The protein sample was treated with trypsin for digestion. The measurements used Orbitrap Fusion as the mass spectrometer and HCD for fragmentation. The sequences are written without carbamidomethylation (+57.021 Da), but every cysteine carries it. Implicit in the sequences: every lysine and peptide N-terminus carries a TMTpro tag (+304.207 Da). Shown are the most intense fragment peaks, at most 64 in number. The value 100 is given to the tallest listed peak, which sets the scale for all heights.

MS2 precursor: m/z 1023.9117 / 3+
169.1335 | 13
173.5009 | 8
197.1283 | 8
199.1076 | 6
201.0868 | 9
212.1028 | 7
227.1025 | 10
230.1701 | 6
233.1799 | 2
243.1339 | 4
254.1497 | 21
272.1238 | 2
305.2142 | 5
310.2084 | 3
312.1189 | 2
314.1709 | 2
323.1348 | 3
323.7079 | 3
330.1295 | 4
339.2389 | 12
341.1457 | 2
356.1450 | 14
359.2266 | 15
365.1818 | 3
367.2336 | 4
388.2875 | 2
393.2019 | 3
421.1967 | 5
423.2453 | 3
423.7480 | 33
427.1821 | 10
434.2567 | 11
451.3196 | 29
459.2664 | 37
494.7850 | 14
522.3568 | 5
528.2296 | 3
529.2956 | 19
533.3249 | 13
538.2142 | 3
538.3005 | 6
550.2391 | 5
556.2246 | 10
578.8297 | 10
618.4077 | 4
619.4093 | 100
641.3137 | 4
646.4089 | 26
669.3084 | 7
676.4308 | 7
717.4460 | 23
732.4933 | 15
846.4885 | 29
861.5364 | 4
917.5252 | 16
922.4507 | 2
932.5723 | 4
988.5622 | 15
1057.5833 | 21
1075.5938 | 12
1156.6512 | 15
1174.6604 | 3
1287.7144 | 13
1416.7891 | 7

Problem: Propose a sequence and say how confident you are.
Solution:
1) EVLAEAASVLEPVGLPEEAELPAK (firm)

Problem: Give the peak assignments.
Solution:
169.1335 int. PV-CO
197.1283 int. PV
199.1076 int. EP-CO
201.0868 int. AE
227.1025 int. EP
243.1339 int. LE
254.1497 int. PVG
272.1238 int. AEA
305.2142 tag ion
310.2084 y(3)++
312.1189 int. EEA-H2O
314.1709 int. LAE
330.1295 int. EEA
356.1450 int. PEE
367.2336 int. PVGL
427.1821 int. PEEA
434.2567 b(1)
451.3196 y(1)
522.3568 y(2)
533.3249 b(2)
556.2246 int. PEEAE
618.4077 a(3)
619.4093 y(3)
646.4089 b(3)
669.3084 int. PEEAEL
717.4460 b(4)
732.4933 y(4)
846.4885 b(5)
861.5364 y(5)
917.5252 b(6)
932.5723 y(6)
988.5622 b(7)
1057.5833 b(8)-H2O
1075.5938 b(8)
1156.6512 b(9)-H2O
1174.6604 b(9)
1287.7144 y(9)
1416.7891 b(11)

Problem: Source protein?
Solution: Outer kinetochore KNL1 complex subunit ZWINT (Zwint, Q8VIL3), residues 35 to 58.

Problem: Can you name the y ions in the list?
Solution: y1, y2, y3, y4, y5, y6 and y9.

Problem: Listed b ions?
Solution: b1, b2, b3, b4, b5, b6, b7, b8, b9 and b11.

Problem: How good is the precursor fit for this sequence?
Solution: The computed m/z is 1023.9120; the error is therefore -0.3 ppm.